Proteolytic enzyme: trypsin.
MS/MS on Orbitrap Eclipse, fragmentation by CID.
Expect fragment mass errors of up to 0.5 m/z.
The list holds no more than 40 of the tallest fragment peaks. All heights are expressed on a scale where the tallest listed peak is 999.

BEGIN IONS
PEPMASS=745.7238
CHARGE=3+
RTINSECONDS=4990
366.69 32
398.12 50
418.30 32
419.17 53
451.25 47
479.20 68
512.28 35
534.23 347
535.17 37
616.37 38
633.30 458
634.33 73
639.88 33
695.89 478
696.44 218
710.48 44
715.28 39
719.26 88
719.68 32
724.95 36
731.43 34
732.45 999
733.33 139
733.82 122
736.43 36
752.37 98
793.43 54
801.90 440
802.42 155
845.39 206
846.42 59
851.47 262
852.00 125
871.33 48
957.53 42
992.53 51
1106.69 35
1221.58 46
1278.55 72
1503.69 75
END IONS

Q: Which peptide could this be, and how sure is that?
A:
1. [+304.2071]-LTNVPGAGDNFLVVDEDR: 99%

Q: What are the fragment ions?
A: b1 = 418.30, y3 = 419.17, y4 = 534.23, y4 13C = 535.17, b3-NH3 = 616.37, y5 = 633.30, y5 13C = 634.33, y11++ = 639.88, b11++ = 695.89, y6-NH3 = 715.28, b4 = 732.45, b4 13C = 733.33, y14++ or b12++ = 752.37, y15++ or b13++ = 801.90, y7 = 845.39, y7 13C = 846.42, b14++ = 851.47, b7 = 957.53, y8 = 992.53, y10 = 1221.58, y11 = 1278.55, y14 = 1503.69

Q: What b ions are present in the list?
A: b1, b4, b7, b11 and b14.

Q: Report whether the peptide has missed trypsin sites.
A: Zero missed sites.

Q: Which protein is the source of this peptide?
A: Translation initiation factor IF-2 (infB, A0A291QGN2), residues 353 to 370.